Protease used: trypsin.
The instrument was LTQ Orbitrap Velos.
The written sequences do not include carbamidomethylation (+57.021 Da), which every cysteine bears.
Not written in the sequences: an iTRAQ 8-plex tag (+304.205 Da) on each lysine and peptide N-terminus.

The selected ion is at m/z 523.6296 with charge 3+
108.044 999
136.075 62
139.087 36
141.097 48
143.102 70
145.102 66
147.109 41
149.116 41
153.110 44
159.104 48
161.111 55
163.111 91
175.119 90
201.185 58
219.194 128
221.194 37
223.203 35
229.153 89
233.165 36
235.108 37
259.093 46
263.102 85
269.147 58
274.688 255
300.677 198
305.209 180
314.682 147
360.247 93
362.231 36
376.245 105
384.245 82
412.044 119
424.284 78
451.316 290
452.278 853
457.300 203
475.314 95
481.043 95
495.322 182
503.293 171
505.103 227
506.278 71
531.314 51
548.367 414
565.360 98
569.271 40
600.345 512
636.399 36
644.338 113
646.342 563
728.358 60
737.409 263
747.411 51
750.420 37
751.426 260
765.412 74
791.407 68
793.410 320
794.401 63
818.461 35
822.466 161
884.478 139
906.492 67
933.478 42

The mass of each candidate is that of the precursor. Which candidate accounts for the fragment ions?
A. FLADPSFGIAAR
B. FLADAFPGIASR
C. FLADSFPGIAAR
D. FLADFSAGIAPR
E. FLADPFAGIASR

(B)

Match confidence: almost certain
Peak assignments: b1 452.278; y6 600.345; b4 751.426; y6²⁺ 300.677; y5 503.293; b5 822.466; b2 565.360; y1 175.119; a1 424.284; y7 747.411; y9 933.478; b3 636.399; y8 818.461